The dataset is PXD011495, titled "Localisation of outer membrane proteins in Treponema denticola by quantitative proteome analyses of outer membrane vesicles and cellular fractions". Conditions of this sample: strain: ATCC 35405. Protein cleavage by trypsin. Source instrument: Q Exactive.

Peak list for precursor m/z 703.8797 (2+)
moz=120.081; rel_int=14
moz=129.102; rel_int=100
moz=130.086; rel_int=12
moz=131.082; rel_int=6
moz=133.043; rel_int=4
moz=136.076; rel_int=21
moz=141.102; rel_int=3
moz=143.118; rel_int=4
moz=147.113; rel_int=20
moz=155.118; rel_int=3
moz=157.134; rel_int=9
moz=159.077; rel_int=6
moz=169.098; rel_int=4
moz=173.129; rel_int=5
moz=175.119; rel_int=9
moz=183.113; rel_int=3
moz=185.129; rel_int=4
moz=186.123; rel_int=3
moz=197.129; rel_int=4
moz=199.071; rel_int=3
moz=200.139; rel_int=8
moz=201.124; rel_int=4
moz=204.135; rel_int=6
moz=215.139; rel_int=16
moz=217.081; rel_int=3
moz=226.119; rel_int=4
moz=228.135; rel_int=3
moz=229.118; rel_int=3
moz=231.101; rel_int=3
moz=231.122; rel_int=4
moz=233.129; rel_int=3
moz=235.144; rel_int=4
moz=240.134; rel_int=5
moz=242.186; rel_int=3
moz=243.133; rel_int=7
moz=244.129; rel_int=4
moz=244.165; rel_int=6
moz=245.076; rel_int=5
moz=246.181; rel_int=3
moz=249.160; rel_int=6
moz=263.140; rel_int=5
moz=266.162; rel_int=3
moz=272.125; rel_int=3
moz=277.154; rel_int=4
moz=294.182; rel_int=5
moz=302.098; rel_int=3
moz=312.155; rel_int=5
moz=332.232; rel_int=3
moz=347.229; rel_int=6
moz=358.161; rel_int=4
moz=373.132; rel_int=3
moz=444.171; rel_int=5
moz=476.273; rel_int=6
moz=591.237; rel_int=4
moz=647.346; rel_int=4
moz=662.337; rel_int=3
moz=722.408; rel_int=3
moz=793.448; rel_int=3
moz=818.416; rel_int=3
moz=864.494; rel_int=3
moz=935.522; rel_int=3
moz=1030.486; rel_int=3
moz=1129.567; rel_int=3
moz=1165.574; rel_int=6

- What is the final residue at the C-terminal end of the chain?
  Lysine, K.

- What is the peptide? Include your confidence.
  LKDDAAAFVETVK
Probability: 99%
Competing matches: none found

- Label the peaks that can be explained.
  imm. F (120.081); y1-H2O+ (129.102); y1-NH3+ (130.086); y1+ (147.113); b2+ (242.186); y2+ (246.181); internal DDA (302.098); y3+ (347.229); y4+ (476.273); y12++ (647.346); y6+ (722.408); y7+ (793.448); y9+ (935.522); y11+ (1165.574)

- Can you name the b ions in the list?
  b2.